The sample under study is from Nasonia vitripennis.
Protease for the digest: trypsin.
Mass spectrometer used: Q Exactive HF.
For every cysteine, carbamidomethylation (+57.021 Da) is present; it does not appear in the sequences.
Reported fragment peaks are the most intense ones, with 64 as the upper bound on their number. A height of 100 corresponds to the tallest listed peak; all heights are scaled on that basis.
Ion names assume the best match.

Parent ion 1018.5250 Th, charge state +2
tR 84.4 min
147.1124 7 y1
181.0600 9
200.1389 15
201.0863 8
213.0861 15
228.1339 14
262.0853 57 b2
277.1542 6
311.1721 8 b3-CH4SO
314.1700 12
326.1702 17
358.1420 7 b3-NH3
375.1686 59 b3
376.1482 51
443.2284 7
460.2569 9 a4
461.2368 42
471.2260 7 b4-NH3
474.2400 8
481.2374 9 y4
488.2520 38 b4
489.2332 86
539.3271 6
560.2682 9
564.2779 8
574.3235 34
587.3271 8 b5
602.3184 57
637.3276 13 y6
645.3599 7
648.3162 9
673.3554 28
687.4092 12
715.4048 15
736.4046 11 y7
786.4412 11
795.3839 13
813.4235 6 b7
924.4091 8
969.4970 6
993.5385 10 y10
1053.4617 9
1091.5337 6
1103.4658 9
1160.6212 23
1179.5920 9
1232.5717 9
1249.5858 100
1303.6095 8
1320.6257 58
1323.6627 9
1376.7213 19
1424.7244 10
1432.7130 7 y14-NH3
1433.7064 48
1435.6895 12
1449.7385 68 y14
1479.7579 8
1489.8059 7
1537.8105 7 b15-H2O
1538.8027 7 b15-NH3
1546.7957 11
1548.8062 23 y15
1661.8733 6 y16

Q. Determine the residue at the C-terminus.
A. Lysine, symbol K.

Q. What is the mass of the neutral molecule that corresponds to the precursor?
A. Taking the proton mass 1.00728 off the m/z and then multiplying by 2 gives 2035.035 Da.

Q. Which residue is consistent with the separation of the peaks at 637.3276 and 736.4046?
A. They sit 99.0770 apart, and that matches valine (V) (residue mass 99.0684).

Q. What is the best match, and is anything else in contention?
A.
#1 NM[Oxidation]IIVPEMVGSIVGVYNGK, probability 0.90
Probable co-eluting peptide: IPDYIIAPVEEFCNNIK/2 at m/z 1018.01, with b3 326.1702, b4 489.2332, b5 602.3184, y5 648.3162, b6 715.4048, b7 786.4412, y6 795.3839, y8 1053.4617, y10 1249.5858, y11 1320.6257, y12 1433.7064, y13 1546.7957